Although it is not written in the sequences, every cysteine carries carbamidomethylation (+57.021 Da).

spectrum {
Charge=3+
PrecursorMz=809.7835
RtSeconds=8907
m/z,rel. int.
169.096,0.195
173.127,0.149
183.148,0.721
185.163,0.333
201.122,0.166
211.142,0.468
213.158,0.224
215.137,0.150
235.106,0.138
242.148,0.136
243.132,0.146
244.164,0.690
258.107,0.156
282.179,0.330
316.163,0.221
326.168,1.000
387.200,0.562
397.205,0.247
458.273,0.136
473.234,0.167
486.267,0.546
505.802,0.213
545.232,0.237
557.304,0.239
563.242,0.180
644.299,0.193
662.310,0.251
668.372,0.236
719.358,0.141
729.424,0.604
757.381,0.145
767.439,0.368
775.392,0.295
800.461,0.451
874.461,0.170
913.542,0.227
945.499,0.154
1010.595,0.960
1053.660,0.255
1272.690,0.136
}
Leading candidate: IVSFADAAVAPIDFPIAPAFAVPK
ID confidence: 90%
Other possibilities: none in contention
Chemical formula: C118H179N25O30; Monoisotopic mass: 2426.3250 Da; Precursor error: +1.5 ppm; Bonds covered: 10 of 23; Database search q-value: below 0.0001; Protein: acetyl-CoA C-acetyltransferase (ACAT1, A0A671W9A2); Residues: 306-329; Neutral mass: 2426.329 Da; Order not shown by the fragments: I1-V2, S3-A8, P11-I12, D13-F14, P18-V22, P23-K24
Peak labels:
y2 +PK: 244.164
y7: 729.424
y8 +A: 800.461
y9 +I: 913.542
y10 +P: 1010.595
y10++: 505.802
y12 +DF: 1272.690
b2 +IV: 213.158
b8: 775.392
b9 +V: 874.461
b10 +A: 945.499
b3-H2O: 282.179
b8-H2O: 757.381
a2: 185.163
AAV internal: 242.148
ADA internal: 258.107
PAF internal: 316.163
PID internal: 326.168
APAF internal: 387.200
APID internal: 397.205
PIDF internal: 473.234
PAFAV internal: 486.267

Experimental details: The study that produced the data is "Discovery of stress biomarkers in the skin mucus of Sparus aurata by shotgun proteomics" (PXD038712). Material from Sparus aurata was analysed. Sample conditions: material: skin mucus; treatment: hypoxia. Proteolysis: trypsin. The spectra were recorded on Q Exactive.